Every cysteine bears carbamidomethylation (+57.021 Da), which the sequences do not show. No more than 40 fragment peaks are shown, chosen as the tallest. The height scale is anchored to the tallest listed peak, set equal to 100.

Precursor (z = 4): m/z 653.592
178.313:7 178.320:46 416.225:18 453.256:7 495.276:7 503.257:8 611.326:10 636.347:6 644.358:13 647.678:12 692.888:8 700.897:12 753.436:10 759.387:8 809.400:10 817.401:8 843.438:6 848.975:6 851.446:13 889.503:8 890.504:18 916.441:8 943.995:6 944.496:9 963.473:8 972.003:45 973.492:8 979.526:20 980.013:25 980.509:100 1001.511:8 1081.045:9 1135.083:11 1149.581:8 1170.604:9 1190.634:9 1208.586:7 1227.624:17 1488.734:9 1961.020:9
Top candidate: LGQHASDTCQILFEDVKVPLANR
Estimated probability: 99%
Other contenders: none
Modifications: only the fixed ones
Chemical formula: C113H183N33O36S
Calculated monoisotopic mass: 2610.3224 Da
Explained intensity: 23%
Cleavages seen: 10 of 22
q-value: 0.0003
Residues whose order the peaks leave open: L1-H4, A5-S6, T8-I11, E14-V16, K17-L20
Explained peaks:
- c4, 453.256
- c6, 611.326
- z11++, 636.347
- y11++, 644.358
- z12++, 692.888
- y12++, 700.897
- c16++, 916.441
- z16++, 943.995
- z16++ iso1, 944.496
- z17++, 1001.511
- c20++, 1135.083
- c21++, 1170.604
- c22++, 1227.624
- c13, 1488.734

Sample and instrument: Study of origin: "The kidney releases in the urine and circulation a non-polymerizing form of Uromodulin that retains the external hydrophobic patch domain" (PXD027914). Sample details: organism: Homo sapiens; method: Orbitrap Fusion Lumos, trypsin digest, EThcD. Protease for the digest: trypsin. These are EThcD spectra.